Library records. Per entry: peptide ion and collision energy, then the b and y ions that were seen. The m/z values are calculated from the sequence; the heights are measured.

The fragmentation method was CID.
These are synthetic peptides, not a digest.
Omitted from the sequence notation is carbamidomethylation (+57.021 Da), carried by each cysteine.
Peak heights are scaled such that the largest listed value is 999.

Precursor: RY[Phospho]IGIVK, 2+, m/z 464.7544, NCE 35
147.113 160 y1
246.181 280 y2
342.167 10 b5++
359.265 20 y3
400.138 20 b2
416.287 50 y4
513.222 30 b3
529.371 10 y5
570.244 140 b4
683.328 999 b5
772.400 10 y6
782.396 919 b6

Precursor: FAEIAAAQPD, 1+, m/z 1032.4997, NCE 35
461.239 20 b4
532.277 40 b5
572.267 20 y6
603.314 120 b6
674.351 290 b7
802.409 999 b8
899.462 20 b9

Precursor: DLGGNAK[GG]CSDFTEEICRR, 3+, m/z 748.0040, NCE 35
229.118 51 b2
343.161 26 b4
367.192 51 y5++
457.204 26 b5
482.237 51 y7++
528.241 51 b6
555.772 307 y8++
613.285 51 y9++
656.801 256 y10++
690.796 26 b12++
733.377 26 y5
736.816 666 y11++
770.379 51 b7
857.885 999 y12++
893.404 410 y13++
950.425 256 y14++
978.936 179 y15++
1007.447 769 y16++
1110.536 51 y8
1132.469 26 b10

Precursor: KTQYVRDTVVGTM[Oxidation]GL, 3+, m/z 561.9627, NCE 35
189.123 70 y2
336.159 40 y3
437.206 10 y4
494.228 120 y5
496.762 30 b8++
546.296 140 b9++
593.296 70 y6
595.830 230 b10++
624.341 40 b11++
674.865 170 b12++
727.869 10 y13++
748.382 879 b13++
776.441 220 b6
776.893 999 b14++
778.393 190 y14++

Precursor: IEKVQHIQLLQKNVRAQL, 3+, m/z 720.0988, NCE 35
243.134 86 b2
244.153 17 y4++
260.160 34 y2
299.682 17 b5++
331.198 17 y3
368.211 34 b6++
371.229 69 b3
414.756 69 y7++
424.753 86 b7++
470.297 276 b4
478.785 34 y8++
487.299 138 y4
488.782 69 b8++
535.327 121 y9++
545.324 155 b9++
586.367 121 y5
591.870 189 y10++
598.356 189 b5
601.866 207 b10++
655.899 276 y11++
665.896 414 b11++
700.410 689 y6
712.441 568 y12++
729.943 34 b12++
735.415 121 b6
780.970 482 y13++
786.965 103 b13++
828.505 258 y7
836.499 672 b14++
845.000 654 y14++
848.499 138 b7
894.534 999 y15++
914.549 241 b15++
950.068 155 b16++
956.564 414 y8
958.581 345 y16++
976.557 86 b8
1014.097 414 b17++
1023.103 121 y17++
1069.648 172 y9
1089.641 34 b9
1182.732 34 y10
1202.726 52 b10
1310.790 34 y11
1330.784 34 b11

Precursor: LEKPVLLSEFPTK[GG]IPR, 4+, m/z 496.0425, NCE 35
175.119 10 y1
243.134 110 b2
272.172 220 y2
284.179 30 b5++
314.200 70 y4++
324.859 10 y7+++
340.721 310 b6++
385.256 150 y3
397.263 480 b7++
413.251 450 y6++
434.579 410 y10+++
440.779 60 b8++
468.282 70 b4
472.273 70 y11+++
486.785 999 y7++
505.300 30 b9++
532.971 60 b13+++
537.647 30 y13+++
551.306 130 y8++
567.350 120 b5
570.666 10 b14+++
578.834 60 b10++
580.345 270 y14+++
594.822 709 y9++
623.359 130 y15+++
627.394 60 y4
651.364 779 y10++
677.884 30 b12++
680.434 440 b6
707.906 70 y11++
728.441 40 y5
793.518 50 b7
798.953 80 b13++
825.494 160 y6
972.562 20 y7
1009.593 10 b9